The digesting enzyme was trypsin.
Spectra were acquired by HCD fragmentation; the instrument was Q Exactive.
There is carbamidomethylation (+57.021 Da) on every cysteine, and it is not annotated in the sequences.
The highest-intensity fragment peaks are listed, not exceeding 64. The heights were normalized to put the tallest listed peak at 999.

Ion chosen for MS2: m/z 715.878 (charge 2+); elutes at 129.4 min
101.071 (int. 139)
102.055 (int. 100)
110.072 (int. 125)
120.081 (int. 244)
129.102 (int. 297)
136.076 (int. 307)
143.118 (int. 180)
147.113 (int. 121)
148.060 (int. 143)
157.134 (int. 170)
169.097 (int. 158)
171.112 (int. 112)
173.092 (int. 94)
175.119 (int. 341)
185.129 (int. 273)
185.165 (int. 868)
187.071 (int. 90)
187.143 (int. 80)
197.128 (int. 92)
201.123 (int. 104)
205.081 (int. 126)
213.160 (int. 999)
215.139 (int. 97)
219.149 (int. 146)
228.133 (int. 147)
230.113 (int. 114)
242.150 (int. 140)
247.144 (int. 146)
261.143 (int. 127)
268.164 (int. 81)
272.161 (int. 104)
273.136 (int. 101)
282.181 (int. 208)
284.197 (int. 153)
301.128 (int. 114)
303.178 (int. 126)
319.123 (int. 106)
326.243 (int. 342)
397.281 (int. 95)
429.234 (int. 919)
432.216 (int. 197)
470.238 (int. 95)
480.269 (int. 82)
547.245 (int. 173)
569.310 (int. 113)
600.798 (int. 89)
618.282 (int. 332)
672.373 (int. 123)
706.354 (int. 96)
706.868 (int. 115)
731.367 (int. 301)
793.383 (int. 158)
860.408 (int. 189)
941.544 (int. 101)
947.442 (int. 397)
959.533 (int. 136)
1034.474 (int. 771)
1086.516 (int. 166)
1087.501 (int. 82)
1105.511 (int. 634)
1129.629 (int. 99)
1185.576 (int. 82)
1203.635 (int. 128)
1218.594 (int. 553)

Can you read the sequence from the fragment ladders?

The neutral mass calculated from the precursor m/z 715.878 and charge 2+ is 1429.741 Da.

y-ion ladder, read starting at the C-terminus, from H2O plus a proton (19.018):
y1 175.119: +156.101 = R
y 303.178: +128.059 = a gap that may be Q, or A + G (this step gives no order)
y 432.216: +129.038 = E
y 547.245: +115.029 = D
y 618.282: +71.037 = A
y 731.367: +113.085 = L/I
y 860.408: +129.041 = E
y 947.442: +87.034 = S
y 1034.474: +87.032 = S
y 1105.511: +71.037 = A
y 1218.594: +113.083 = L/I
Difference between MH+ and the last y ion: 212.15 = a gap that may be L/I + V (this step gives no order)

b series, N-terminal end first, starting from the mass of a proton (1.007):
b2 213.160: +212.153 = a gap that may be L/I + V (this step gives no order)
b3 326.243: +113.083 = L/I
b4 397.281: +71.038 = A

Together the steps give <212.153>LASSELADE<128.059>R, with each open stretch written as its mass. Read L as L or I.

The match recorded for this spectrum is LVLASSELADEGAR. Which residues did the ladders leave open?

212.153 = LV (calculated 212.152)
128.059 = GA (calculated 128.059)
Calculated mass 1429.741 Da; observed 1429.741 Da.

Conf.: firm
Fragment annotation:
  175.119 y1
  303.178 y3
  432.216 y4
  547.245 y5
  618.282 y6
  731.367 y7
  860.408 y8
  947.442 y9
  1034.474 y10
  1105.511 y11
  1218.594 y12
  213.160 b2
  326.243 b3
  397.281 b4
  1087.501 y11-H2O
  600.798 y12-H2O++
  185.165 a2
  706.868 p-H2O++
  157.134 int(LA-CO)
  185.129 int(LA)
  187.071 int(AD)
  272.161 int(LAS)
  284.197 int(VLA)
  102.055 E immonium